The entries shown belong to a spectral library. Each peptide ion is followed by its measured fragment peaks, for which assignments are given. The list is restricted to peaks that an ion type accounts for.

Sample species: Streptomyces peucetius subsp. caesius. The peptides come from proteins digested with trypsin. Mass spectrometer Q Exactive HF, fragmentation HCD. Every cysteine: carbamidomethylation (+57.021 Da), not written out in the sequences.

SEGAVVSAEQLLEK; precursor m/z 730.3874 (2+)
{129.102, 193} y1-H2O / {147.113, 174} y1 / {169.097, 100} int(VS-H2O) / {187.108, 114} int(VS) / {189.087, 436} a2
{217.082, 571} b2 / {228.135, 247} int(GAV) / {240.096, 72} int(EQ-H2O) / {256.092, 105} b3-H2O / {258.110, 86} int(EQ)
{274.103, 1000} b3 / {276.156, 72} y2 / {317.145, 288} a4 / {327.131, 285} b4-H2O / {345.141, 630} b4
{389.239, 185} y3 / {426.199, 216} b5-H2O / {444.209, 272} b5 / {502.323, 164} y4 / {630.380, 131} y5
{741.417, 86} y6-H2O / {759.422, 133} y6 / {830.459, 186} y7 / {917.491, 770} y8 / {1016.557, 664} y9
{1115.623, 252} y10 / {1186.672, 87} y11 / {1243.674, 144} y12
Confidence in the match: secure

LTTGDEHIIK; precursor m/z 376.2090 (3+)
{84.045, 120} immonium E-H2O / {84.081, 290} immonium K-NH3 / {86.097, 1000} immonium L/I / {102.056, 43} immonium E / {110.072, 154} immonium H
{129.103, 297} y1-H2O / {130.087, 373} y1-NH3 / {147.113, 277} y1 / {187.144, 174} y3++ / {197.129, 42} b2-H2O
{215.139, 55} b2 / {260.197, 140} y2 / {274.104, 32} int(TGD) / {362.183, 35} int(EHI-H2O) / {373.282, 46} y3
{380.191, 41} int(EHI) / {382.136, 67} int(DEH) / {406.220, 44} y7++ / {439.156, 95} int(GDEH) / {510.340, 54} y4
{639.380, 44} y5 / {811.428, 130} y7
Confidence in the match: secure

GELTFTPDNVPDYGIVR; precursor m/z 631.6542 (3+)
{136.076, 186} immonium Y / {143.118, 95} int(GI-CO) / {159.077, 121} a2 / {171.113, 61} int(GI) / {175.119, 250} y1
{185.092, 154} int(PD-CO) / {187.072, 175} b2 / {187.144, 53} int(LT-CO) / {197.129, 52} int(VP) / {213.087, 244} int(PD)
{215.140, 83} int(LT) / {221.128, 91} int(TF-CO) / {231.114, 44} int(TF-H2O) / {249.125, 76} int(TF) / {257.161, 62} y2-NH3
{300.157, 64} b3 / {327.130, 287} int(PDN) / {383.193, 41} b4-H2O / {401.208, 71} b4 / {410.221, 151} y7++
{426.196, 90} int(PDNV) / {428.178, 63} int(TPDN) / {444.294, 149} y4 / {546.260, 42} int(PDYGI) / {607.357, 621} y5
{649.317, 45} b6 / {722.383, 204} y6 / {819.436, 1000} y7
Confidence in the match: secure

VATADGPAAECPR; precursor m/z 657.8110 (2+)
{143.118, 310} a2 / {145.097, 278} int(AT-CO) / {155.082, 143} int(GP) / {171.113, 468} b2 / {173.092, 304} int(AT)
{175.119, 266} y1 / {226.119, 115} int(GPA) / {254.151, 214} b3-H2O / {288.121, 181} int(TAD) / {341.146, 114} int(ADGP)
{400.689, 123} y7++ / {432.204, 201} y3 / {561.248, 248} y4 / {632.283, 282} y5 / {703.322, 96} y6
{800.372, 479} y7 / {857.393, 1000} y8 / {972.418, 462} y9 / {1043.456, 166} b11
Confidence in the match: secure

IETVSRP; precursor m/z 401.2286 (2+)
{60.045, 124} immonium S / {70.066, 235} immonium P / {72.081, 246} immonium V / {74.061, 108} immonium T / {84.045, 112} immonium E-H2O
{86.097, 1000} immonium L/I / {102.055, 87} immonium E / {112.087, 37} immonium R-NH3 / {116.071, 53} y1 / {215.140, 246} a2
{243.133, 130} b2 / {359.203, 91} y3 / {444.257, 25} int(TVSR) / {458.272, 39} y4 / {559.320, 270} y5
{670.354, 30} y6-H2O / {688.361, 50} y6
Confidence in the match: probable